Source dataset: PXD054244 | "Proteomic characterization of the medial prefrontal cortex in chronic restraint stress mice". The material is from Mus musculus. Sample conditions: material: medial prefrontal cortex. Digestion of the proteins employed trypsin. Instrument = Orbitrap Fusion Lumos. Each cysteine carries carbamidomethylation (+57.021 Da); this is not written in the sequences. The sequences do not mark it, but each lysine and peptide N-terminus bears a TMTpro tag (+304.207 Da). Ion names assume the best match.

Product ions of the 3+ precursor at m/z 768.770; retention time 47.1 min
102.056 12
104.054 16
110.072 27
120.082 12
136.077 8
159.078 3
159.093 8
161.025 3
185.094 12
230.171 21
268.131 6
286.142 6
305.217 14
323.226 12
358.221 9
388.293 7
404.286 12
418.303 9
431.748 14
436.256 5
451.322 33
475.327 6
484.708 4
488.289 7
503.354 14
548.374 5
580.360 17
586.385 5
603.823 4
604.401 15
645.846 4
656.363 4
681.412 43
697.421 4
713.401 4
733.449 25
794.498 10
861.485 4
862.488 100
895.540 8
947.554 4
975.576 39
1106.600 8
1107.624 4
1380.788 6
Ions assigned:
102.056: immonium E
104.054: immonium M
305.217: tag ion
404.286: b1
451.322: y1
503.354: b2
580.360: y2
586.385: b3-H2O
604.401: b3
656.363: y9-H2O^2+
681.412: y3
713.401: y10-NH3^2+
733.449: b4
794.498: y4
862.488: b5
895.540: y5
975.576: b6
1106.600: b7
Peptide: VVTEEIMTTTTITEK
Reliability: secure, 99%
Modifications: only the fixed ones
Molecular formula: C88[13C]14H176N18[15N]4O34S
Calculated mass: 2303.2791 Da
Intensity explained: 64%